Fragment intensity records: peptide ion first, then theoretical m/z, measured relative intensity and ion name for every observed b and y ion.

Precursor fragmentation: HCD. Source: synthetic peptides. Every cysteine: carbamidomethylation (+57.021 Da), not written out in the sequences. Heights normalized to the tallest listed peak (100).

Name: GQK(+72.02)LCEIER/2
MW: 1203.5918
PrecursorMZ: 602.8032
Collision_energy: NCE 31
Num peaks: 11
175.119 69 y1
186.087 63 b2
304.162 34 y2
353.663 2 y5 2+
386.203 100 b3
394.684 1 b6 2+
417.246 25 y3
499.287 15 b4
546.288 25 y4
901.445 2 b7
1019.519 1 y7

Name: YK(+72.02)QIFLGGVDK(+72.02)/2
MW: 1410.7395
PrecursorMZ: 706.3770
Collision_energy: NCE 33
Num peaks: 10
334.161 47 y2
364.187 91 b2
490.251 21 y4
492.245 56 b3
547.272 73 y5
605.329 7 b4
660.356 45 y6
807.425 100 y7
920.509 61 y8
1048.567 72 y9

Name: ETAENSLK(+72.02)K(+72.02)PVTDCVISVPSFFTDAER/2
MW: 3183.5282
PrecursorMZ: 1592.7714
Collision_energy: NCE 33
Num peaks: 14
175.119 10 y1
302.135 4 b3
375.199 16 y3
490.226 3 y4
591.273 4 y5
738.342 5 y6
885.410 4 y7
945.452 9 b8
972.442 4 y8
1069.495 100 y9
1145.568 4 b9
1168.563 11 y10
1255.595 21 y11
1368.679 8 y12

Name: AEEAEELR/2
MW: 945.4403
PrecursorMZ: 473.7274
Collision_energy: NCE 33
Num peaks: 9
175.119 100 y1
201.087 15 b2
288.203 42 y2
330.130 6 b3
401.167 9 b4
417.246 38 y3
530.209 8 b5
546.288 47 y4
617.325 8 y5

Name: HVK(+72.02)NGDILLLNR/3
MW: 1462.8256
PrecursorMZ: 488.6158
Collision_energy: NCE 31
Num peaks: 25
119.071 1 b2 2+
175.119 33 y1
201.627 1 y3 2+
237.135 11 b2
258.169 3 y4 2+
289.162 18 y2
304.661 7 b5 2+
314.711 1 y5 2+
362.175 10 b6 2+
402.246 73 y3
418.717 3 b7 2+
437.251 7 b3
475.259 4 b8 2+
514.298 1 y9 2+
515.330 100 y4
531.801 1 b9 2+
551.294 3 b4
608.315 11 b5
628.414 56 y5
723.342 85 b6
741.498 6 y6
836.426 56 b7
856.525 1 y7
949.510 19 b8
1062.594 2 b9

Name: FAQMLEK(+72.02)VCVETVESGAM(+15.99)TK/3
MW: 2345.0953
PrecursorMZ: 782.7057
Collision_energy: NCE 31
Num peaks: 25
147.113 4 y1
219.113 4 b2
248.160 4 y2
347.171 3 b3
370.168 1 y7 2+
460.731 1 b7 2+
466.233 2 y4
478.212 3 b4
523.254 2 y5
584.282 1 y11 2+
591.296 100 b5
610.286 17 y6
639.815 8 b10 2+
713.831 1 y13 2+
720.339 4 b6
739.329 12 y7
754.860 1 b12 2+
813.889 1 y14 2+
838.398 4 y8
920.455 1 b7
939.445 1 y9
1019.523 3 b8
1049.978 1 b18 2+
1068.488 4 y10
1167.556 1 y11

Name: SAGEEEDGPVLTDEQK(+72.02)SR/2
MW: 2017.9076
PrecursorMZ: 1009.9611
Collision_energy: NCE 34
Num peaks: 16
159.076 19 b2
175.119 36 y1
216.098 16 b3
262.151 25 y2
345.140 12 b4
462.267 13 y3
590.326 18 y4
718.253 15 b7
719.368 52 y5
834.395 38 y6
935.443 100 y7
1048.527 90 y8
1244.648 59 y10
1301.670 88 y11
1416.697 47 y12
1545.739 16 y13

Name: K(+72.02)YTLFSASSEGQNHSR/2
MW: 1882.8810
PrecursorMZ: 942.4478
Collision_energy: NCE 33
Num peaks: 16
175.119 31 y1
262.151 11 y2
364.187 32 b2
399.210 8 y3
465.234 73 b3
513.253 5 y4
653.792 7 y12 2+
698.333 21 y6
760.858 7 y14 2+
914.407 23 y8
1001.440 36 y9
1072.477 39 y10
1159.509 100 y11
1306.577 75 y12
1419.661 27 y13
1520.709 31 y14

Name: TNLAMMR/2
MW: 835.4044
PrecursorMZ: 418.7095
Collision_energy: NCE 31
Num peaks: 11
175.119 53 y1
216.098 100 b2
254.622 1 y4 2+
306.159 15 y2
311.164 10 y5 2+
329.182 12 b3
437.200 68 y3
508.237 87 y4
621.321 80 y5
662.300 1 b6
735.364 10 y6

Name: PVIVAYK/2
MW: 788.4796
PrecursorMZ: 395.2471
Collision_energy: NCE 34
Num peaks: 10
147.113 72 y1
197.128 92 b2
310.176 100 y2
310.213 34 b3
381.213 83 y3
409.281 17 b4
480.282 47 y4
480.318 5 b5
593.366 58 y5
692.434 33 y6

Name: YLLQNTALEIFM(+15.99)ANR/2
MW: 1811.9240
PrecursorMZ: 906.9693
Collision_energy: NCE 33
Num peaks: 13
175.119 42 y1
277.155 100 b2
289.162 8 y2
360.199 17 y3
390.239 15 b3
654.303 35 y5
767.387 31 y6
896.429 40 y7
1009.514 35 y8
1080.551 34 y9
1181.598 26 y10
1295.641 25 y11
1423.700 11 y12

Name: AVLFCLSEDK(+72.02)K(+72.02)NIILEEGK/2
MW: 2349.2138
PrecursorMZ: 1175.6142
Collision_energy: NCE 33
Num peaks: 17
147.113 14 y1
171.113 63 b2
204.134 47 y2
284.197 70 b3
333.177 54 y3
431.265 16 b4
462.219 55 y4
575.304 100 y5
688.388 71 y6
801.472 19 y7
915.515 50 y8
1115.631 33 y9
1315.747 27 y10
1430.774 27 y11
1559.816 22 y12
1646.848 55 y13
1759.932 17 y14

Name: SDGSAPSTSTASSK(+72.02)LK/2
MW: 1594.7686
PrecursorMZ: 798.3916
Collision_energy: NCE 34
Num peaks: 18
147.113 6 y1
203.066 10 b2
260.088 14 b3
260.197 3 y2
347.120 6 b4
418.157 6 b5
460.313 5 y3
547.345 6 y4
589.817 19 y11 2+
625.335 5 y12 2+
634.377 12 y5
705.414 11 y6
806.462 12 y7
893.494 17 y8
994.542 16 y9
1081.573 21 y10
1178.626 100 y11
1249.663 9 y12